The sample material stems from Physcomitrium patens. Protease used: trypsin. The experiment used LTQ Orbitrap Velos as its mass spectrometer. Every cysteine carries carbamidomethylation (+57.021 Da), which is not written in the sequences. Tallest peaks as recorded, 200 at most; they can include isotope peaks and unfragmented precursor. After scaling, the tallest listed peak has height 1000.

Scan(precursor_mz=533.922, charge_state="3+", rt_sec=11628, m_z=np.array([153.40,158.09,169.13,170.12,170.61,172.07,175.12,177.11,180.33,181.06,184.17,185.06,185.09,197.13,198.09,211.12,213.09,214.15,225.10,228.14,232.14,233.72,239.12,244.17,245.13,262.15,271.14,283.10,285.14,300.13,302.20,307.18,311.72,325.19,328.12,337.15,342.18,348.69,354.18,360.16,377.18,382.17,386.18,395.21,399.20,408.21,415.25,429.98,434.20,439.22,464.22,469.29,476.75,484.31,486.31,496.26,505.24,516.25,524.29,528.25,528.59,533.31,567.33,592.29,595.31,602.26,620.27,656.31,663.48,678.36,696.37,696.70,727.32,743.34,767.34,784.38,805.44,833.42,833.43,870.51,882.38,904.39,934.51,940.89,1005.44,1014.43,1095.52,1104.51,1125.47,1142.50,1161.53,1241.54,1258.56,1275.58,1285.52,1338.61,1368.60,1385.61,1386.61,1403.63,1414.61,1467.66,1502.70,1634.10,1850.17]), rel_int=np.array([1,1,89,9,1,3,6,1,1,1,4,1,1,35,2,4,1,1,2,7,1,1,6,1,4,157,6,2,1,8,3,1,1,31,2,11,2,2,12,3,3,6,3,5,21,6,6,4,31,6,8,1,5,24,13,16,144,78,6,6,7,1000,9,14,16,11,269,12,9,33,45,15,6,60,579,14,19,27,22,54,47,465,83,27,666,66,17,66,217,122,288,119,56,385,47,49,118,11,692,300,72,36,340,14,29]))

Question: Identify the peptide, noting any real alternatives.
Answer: PVQNGVTHFDAGDSR
Reliability: 0.99

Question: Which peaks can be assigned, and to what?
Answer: 175.12 [y1], 262.15 [y2], 377.18 [y3], 434.20 [y4], 505.24 [y5], 620.27 [y6], 767.34 [y7], 904.39 [y8], 1005.44 [y9], 1104.51 [y10], 1161.53 [y11], 1275.58 [y12], 1403.63 [y13], 1502.70 [y14], 197.13 [b2], 325.19 [b3], 696.37 [b7], 833.43 [b8], 1095.52 [b10], 1338.61 [b13], 158.09 [y1-NH3], 245.13 [y2-NH3], 602.26 [y6-H2O], 1258.56 [y12-NH3], 1386.61 [y13-NH3], 743.34 [y14-NH3++], 307.18 [b3-H2O], 678.36 [b7-H2O], 408.21 [b8-H2O++], 169.13 [a2], 805.44 [a8], 528.25 [prec-NH3+++], 172.07 [internal NG], 211.12 [internal TH-CO], 228.14 [internal VQ], 239.12 [internal TH], 271.14 [internal NGV], 285.14 [internal HF], 300.13 [internal QNG], 342.18 [internal VQN], 395.21 [internal GVTH], 399.20 [internal VQNG], 528.59 [prec-NH3+++ M+1]

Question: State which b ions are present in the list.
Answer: b2, b3, b7, b8, b10 and b13.

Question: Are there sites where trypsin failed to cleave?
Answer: There are none.